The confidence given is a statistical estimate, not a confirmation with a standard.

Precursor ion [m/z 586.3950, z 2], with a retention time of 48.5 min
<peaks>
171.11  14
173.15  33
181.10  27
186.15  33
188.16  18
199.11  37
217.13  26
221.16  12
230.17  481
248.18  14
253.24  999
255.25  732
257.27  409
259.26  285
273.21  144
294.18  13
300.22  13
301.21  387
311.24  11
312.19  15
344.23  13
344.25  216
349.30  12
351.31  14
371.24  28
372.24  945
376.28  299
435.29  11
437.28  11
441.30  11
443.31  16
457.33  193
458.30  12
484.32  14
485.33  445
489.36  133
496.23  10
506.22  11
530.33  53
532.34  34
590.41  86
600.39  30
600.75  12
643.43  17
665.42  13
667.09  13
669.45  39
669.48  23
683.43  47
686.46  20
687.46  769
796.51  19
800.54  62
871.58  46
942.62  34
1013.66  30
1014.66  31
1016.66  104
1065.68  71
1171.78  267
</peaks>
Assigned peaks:
376.28  y1
489.36  y2
590.41  y3
687.46  y4
344.23  y4^2
800.54  y5
871.58  y6
301.21  b1
372.24  b2
485.33  b3
683.43  b5
796.51  b6
669.45  y4-18
665.42  b5-18
273.21  a1
344.25  a2
457.33  a3
1171.78  parent
171.11  int(PT-28)
181.10  int(PT-18)
199.11  int(PT)
294.18  int(IPT-18)
312.19  int(IPT)
230.17  cleaved tag
Putative peptide: [TMT6plex]-AAIPTIK[TMT6plex]
Posterior probability: 0.99
Error: +1.1 ppm
Share of listed intensity explained: 59%
Cleavages seen: 6 of 6

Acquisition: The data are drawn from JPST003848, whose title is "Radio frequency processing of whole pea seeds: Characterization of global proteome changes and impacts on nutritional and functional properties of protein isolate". Organism: Lathyrus oleraceus subsp. oleraceus. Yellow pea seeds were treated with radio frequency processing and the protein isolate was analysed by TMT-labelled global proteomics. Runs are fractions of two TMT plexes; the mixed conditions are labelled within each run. Recorded for this sample: material: seed protein isolate. Protease: trypsin. The instrument used was Q Exactive.